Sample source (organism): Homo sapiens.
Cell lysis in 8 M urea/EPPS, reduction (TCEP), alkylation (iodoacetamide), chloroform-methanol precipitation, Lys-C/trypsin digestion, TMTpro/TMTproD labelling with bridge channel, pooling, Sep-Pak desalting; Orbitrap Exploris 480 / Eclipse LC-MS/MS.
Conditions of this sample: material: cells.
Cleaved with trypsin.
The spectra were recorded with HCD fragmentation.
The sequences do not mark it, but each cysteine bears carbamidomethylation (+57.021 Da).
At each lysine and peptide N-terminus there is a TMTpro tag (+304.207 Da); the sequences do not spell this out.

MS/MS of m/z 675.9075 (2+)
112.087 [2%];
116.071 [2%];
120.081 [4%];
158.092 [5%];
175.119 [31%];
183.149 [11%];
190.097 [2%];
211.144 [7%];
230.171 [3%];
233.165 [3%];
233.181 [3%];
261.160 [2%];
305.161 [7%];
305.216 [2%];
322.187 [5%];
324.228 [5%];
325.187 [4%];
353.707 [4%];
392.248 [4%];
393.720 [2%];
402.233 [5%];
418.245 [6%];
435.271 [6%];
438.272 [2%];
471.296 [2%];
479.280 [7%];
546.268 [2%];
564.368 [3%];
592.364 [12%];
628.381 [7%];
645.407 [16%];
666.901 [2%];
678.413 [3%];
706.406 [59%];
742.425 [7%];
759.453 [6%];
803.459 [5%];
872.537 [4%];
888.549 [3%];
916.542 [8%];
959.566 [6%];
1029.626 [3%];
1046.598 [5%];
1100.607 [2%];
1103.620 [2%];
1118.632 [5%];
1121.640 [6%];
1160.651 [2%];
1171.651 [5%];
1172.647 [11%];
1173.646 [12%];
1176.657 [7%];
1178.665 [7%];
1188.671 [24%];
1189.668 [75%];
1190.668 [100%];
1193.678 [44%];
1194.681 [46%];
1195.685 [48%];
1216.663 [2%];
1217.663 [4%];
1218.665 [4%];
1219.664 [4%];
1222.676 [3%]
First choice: SSLNPILFR, firm
Calculated monoisotopic mass: 1349.7992 Da; Precursor mass error: +0.9 ppm; Share of listed intensity explained: 34%; Bond coverage: 8 of 8; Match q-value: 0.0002; Protein match: Dolichyl-diphosphooligosaccharide--protein glycosyltransferase 48 kDa subunit (DDOST, P39656); Position in protein: 190-198; Precursor neutral mass: 1349.800 Da; Order not fixed by the main ion series: none
Annotation: 706.41 b4, 175.12 y1, 645.41 y5, 592.36 b3, 916.54 b6, 305.16 y2-17, 628.38 y5-17, 479.28 b2, 742.43 y6-17, 959.57 y8, 418.25 y3-17, 759.45 y6, 435.27 y3, 322.19 y2, 324.23 internal-PIL, 803.46 b5, 158.09 y1-17, 120.08 immonium F, 392.25 b1, 872.54 y7, 325.19 internal-LNP, 1029.63 b7, 678.41 a4, 888.55 a6, 564.37 a3, 112.09 immonium R-17, 666.90 prec-18^2+, 305.22 whole tag, 438.27 internal-LNPI, 471.30 internal-PILF